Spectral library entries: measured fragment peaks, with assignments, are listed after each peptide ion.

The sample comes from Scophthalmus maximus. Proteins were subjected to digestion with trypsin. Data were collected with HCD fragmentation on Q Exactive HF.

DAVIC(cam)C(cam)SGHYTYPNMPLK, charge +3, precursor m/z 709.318
110.071 0.068 [imm. H]
120.081 0.054
129.103 0.131 [y1-H2O]
130.086 0.057 [y1-NH3]
136.076 0.103 [imm. Y]
141.066 0.041
147.113 0.132 [y1]
157.134 0.070
159.076 0.556 [a2]
159.113 0.081
175.119 0.048
183.149 0.051 [int PL-CO]
185.165 0.249 [int VI-CO]
187.050 0.052
187.071 0.946 [b2]
211.144 0.046 [int PL]
212.102 0.061 [int PN]
213.160 0.060 [int VI]
237.122 0.042
241.119 0.110
258.145 0.085 [a3]
260.197 0.062 [y2]
274.122 0.058 [int IC(cam)]
286.140 0.625 [b3]
357.249 0.470 [y3]
488.285 0.046 [y4]
602.182 0.083
620.735 0.048
677.855 0.049
697.349 0.080
699.386 0.497 [y6]
701.379 0.044
704.340 0.057 [y12^2]
715.266 0.078
765.255 0.046
784.356 0.288 [y13^2]
812.847 0.065
813.344 0.122
814.337 0.053
855.369 0.109 [y14-H2O^2]
855.857 0.128 [y14-NH3^2]
862.445 0.150 [y7]
864.372 1.000 [y14^2]
878.339 0.067
911.912 0.057 [y15-H2O^2]
920.913 0.980 [y15^2]
961.438 0.055 [y16-H2O^2]
963.498 0.137 [y8]
970.445 0.202 [y16^2]
979.376 0.056
1011.332 0.043
1029.354 0.091
1124.417 0.060
1126.568 0.191 [y9]
1142.446 0.110
1241.486 0.044
1264.618 0.051
1320.639 0.047 [y11]
1371.476 0.065
1372.500 0.088
1407.694 0.061
1484.587 0.091
1485.562 0.062
1567.737 0.051
Confidence: near certain

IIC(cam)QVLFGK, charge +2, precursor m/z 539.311
110.071 0.280
120.081 0.541 [imm. F]
129.102 0.197 [y1-H2O]
130.087 0.083 [y1-NH3]
133.043 0.156 [imm. C(cam)]
136.076 0.393
143.118 0.104
147.112 0.166 [y1]
157.133 0.334
159.092 0.094
171.113 0.094
173.128 0.072
175.119 0.200
185.128 0.167
199.108 0.151
199.180 0.958 [a2]
201.124 0.092
204.135 0.156 [y2]
207.113 0.097
215.137 0.080
227.103 0.135
227.175 0.254 [b2]
233.165 0.100
235.109 0.114
243.133 0.074
289.097 0.170
351.202 0.249 [y3]
357.213 0.102
388.165 0.147 [int C(cam)QV]
426.224 0.098 [y7^2]
446.251 0.100
446.753 0.457
451.196 0.068
464.290 0.173 [y4]
487.262 0.069
488.267 0.077
501.249 0.186 [int IC(cam)QV]
504.277 0.097
552.313 0.101
563.355 0.172 [y5]
617.360 0.182
620.350 0.100
622.328 0.082
650.364 0.092
665.396 0.083
666.395 0.150
674.388 0.085 [y6-NH3]
691.420 0.187 [y6]
713.420 0.309
780.427 0.130
794.428 0.097
795.435 0.129
835.431 0.065
844.469 0.089
851.446 1.000 [y7]
891.494 0.080
892.485 0.322
894.472 0.241
908.457 0.099
931.494 0.092 [b8]
947.475 0.068
963.488 0.077
964.523 0.250 [y8]
965.502 0.362
Confidence: near certain

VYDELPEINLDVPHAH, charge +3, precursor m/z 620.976
110.071 0.099 [imm. H]
120.081 0.185
129.102 0.132
136.076 1.000 [imm. Y]
147.113 0.095
155.081 0.058
156.077 0.211 [y1]
159.091 0.082
185.164 0.060
191.082 0.206
199.108 0.139 [int PE-CO]
200.138 0.076 [int IN-CO]
213.158 0.061
215.138 0.065 [int EL-CO]
227.101 0.380 [int PE]
228.133 0.109 [int IN]
231.115 0.059 [y4^2]
233.164 0.074
235.112 0.160
235.143 0.635 [a2]
243.134 0.060 [int EL]
245.077 0.358 [int DE]
263.138 0.203 [b2]
279.098 0.128 [int YD]
306.154 0.064 [int PHA]
322.153 0.142
340.188 0.183 [int ELP]
350.149 0.079
358.160 0.160 [int DEL]
364.172 0.081 [y3]
378.166 0.149 [b3]
391.691 0.058
408.140 0.202 [int YDE]
443.215 0.090 [y8-NH3^2]
444.247 0.162
454.230 0.144 [int PEIN]
461.225 0.857 [y4]
489.254 0.116
489.752 0.392
507.207 0.156 [b4]
520.248 0.058
521.224 0.119 [int YDEL]
560.294 0.238 [y5]
592.304 0.075
612.810 0.133 [y11-NH3^2]
675.321 0.361 [y6]
682.342 0.160 [int PEINLD]
776.443 0.076
781.404 0.055
782.377 0.098
788.409 0.211 [y7]
846.387 0.085 [b7]
881.439 0.078
890.461 0.155
891.464 0.344
902.447 0.383 [y8]
978.493 0.147
998.492 0.056
1015.532 0.244 [y9]
1077.522 0.061
1086.545 0.062
1144.567 0.066 [y10]
1224.597 0.057 [y11-NH3]
1241.629 0.263 [y11]
Confidence: near certain